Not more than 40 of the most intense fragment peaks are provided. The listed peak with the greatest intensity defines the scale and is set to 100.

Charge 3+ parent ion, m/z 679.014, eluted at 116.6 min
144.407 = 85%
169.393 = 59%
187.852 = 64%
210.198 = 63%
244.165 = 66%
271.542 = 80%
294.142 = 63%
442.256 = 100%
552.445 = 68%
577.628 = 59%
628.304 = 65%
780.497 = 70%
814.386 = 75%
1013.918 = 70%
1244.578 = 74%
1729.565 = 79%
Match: RVAGDEWLFEGPGTYIPK
Reliability: tentative, 60%
Not ruled out: none of these (tentative, 40%)
Precursor neutral mass: 2034.020 Da
Annotation:
ion	m/z
y2	244.165
b6	628.304
b7	814.386

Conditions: Organism(s): Sparus aurata. Conditions of this sample: material: liver; trial: overcrowding; time: 54 days. Digestion of the proteins employed trypsin. Instrument: Q Exactive.